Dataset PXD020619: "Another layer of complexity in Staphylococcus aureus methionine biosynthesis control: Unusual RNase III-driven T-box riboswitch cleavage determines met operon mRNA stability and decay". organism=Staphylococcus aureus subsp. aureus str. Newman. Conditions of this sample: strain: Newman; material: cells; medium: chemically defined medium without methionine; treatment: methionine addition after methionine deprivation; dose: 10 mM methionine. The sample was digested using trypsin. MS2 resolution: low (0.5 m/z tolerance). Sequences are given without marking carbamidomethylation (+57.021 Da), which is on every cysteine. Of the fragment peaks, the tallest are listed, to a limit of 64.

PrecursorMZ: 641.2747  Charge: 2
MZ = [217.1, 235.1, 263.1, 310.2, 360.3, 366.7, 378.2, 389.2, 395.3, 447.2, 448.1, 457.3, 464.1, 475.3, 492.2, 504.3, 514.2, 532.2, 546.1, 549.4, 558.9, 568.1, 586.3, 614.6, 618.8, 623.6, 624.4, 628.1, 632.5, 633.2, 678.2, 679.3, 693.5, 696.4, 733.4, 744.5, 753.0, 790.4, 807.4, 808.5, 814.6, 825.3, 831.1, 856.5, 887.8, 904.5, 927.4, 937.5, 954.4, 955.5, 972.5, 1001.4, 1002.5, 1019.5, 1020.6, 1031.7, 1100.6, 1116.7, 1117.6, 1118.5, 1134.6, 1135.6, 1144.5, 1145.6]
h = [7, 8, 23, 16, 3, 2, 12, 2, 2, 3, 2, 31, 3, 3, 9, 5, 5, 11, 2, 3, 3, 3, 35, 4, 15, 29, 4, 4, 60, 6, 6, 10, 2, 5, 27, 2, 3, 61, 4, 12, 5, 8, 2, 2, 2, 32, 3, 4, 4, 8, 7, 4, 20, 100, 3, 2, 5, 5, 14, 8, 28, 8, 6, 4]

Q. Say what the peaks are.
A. 310.2 [y2] | 457.3 [y3] | 586.3 [y4] | 733.4 [y5] | 790.4 [y6] | 904.5 [y7] | 1019.5 [y8] | 1134.6 [y9] | 263.1 [b2] | 378.2 [b3] | 492.2 [b4] | 549.4 [b5] | 696.4 [b6] | 825.3 [b7] | 972.5 [b8] | 1001.4 [y8-H2O] | 1002.5 [y8-NH3] | 360.3 [b3-H2O] | 475.3 [b4-NH3] | 532.2 [b5-NH3] | 678.2 [b6-H2O] | 679.3 [b6-NH3] | 807.4 [b7-H2O] | 954.4 [b8-H2O] | 235.1 [a2] | 464.1 [a4] | 1117.6 [y9-NH3 or b9-H2O] | 632.5 [precursor-H2O 2+] | 1020.6 [y8 isotope]

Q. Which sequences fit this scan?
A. FDDNGFEFYK [very high]